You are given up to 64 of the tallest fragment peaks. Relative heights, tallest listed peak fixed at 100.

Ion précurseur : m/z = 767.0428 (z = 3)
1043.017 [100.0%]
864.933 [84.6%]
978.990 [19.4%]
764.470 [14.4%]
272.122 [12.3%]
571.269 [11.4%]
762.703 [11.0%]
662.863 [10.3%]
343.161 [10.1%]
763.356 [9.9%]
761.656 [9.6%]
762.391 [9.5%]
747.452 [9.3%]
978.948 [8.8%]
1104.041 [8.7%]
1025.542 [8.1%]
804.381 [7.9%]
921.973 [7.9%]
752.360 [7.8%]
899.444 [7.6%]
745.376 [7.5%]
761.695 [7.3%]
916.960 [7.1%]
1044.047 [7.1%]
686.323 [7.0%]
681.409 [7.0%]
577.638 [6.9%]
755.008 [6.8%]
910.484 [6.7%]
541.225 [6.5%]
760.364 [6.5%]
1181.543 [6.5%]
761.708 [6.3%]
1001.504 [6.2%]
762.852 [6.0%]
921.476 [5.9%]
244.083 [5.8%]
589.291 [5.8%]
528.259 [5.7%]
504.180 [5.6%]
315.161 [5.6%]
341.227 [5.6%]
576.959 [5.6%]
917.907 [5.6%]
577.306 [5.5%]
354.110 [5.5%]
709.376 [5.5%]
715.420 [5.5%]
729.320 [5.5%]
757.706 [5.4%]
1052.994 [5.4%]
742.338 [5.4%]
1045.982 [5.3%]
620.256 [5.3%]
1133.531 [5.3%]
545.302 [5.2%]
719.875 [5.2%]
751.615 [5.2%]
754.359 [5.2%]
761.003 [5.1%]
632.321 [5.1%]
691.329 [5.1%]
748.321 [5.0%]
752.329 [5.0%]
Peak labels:
m/z 864.933: y15++
m/z 921.476: y16++ +I
m/z 978.990: y17++ +D
m/z 1043.017: y19++ +GA
m/z 272.122: b3 +DVG
m/z 343.161: b4 +A
m/z 571.269: b6 +DI
m/z 762.391: b15++
m/z 921.973: y16++ M+1
Interpretation: DVGADIPMVLVGNKNDLEDER
Est. probability: 90%
Other possibilities: n/a
Modified residues: none
Error: -4.2 ppm
Matched intensity: 42%
Cleavages seen: 6 of 20
Source protein: small monomeric GTPase (BJG266_LOCUS2022, A0A814DGK7)
Residues: 105-125
Observed mass: 2298.107 Da

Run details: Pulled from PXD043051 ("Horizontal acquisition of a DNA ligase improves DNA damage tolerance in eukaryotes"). The sample was prepared from Adineta vaga. Conditions of this sample: material: whole animal soluble protein extract. Digested with trypsin. MS instrument: timsTOF Pro.